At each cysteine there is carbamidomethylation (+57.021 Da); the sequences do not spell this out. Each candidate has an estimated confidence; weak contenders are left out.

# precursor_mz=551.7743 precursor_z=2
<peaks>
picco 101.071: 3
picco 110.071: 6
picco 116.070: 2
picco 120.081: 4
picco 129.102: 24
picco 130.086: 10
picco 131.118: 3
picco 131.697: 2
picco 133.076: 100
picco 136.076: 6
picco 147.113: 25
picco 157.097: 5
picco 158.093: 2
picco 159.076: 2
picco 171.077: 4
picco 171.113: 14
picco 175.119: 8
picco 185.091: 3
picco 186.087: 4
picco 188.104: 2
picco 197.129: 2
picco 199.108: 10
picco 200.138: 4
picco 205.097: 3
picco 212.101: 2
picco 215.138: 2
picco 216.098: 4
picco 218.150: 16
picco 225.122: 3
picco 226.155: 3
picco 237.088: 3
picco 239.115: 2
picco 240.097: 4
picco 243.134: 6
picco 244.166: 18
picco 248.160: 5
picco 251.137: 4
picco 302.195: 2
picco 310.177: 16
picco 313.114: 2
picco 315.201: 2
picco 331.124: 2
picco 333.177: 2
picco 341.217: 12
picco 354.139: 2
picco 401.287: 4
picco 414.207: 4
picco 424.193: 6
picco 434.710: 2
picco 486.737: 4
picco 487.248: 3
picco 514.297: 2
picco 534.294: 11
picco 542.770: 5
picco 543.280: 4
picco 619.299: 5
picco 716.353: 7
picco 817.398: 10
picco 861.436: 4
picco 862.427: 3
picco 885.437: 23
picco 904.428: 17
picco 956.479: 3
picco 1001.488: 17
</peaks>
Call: TPSTSDAQAPK 99%
Formula: C45H75N13O19 | Theoretical neutral mass: 1101.5302 Da | Bond coverage: 8 of 10 | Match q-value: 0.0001 | Source protein: MICOS complex subunit mic25a (chchd6a, Q63ZW2) | Protein positions: 60-70 | Taxon: Danio rerio
Marked peaks: 147.113 y1, 129.102 y1-H2O, 244.166 y2, 904.428 y9, 1001.488 y10, 171.113 a2, 199.108 b2, 817.398 y8, 130.086 y1-NH3, 716.353 y7, 542.770 precursor-H2O++, 226.155 y2-H2O, 101.071 Imm-Q, 315.201 y3, 514.297 y5

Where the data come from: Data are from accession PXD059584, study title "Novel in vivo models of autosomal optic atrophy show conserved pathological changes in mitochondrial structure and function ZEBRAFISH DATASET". Sample from Danio rerio. Digestion of the proteins employed trypsin. Acquisition instrument: Q Exactive. Peaks come from MaxQuant's processed lists, in which most multiply charged fragments are given as 1+.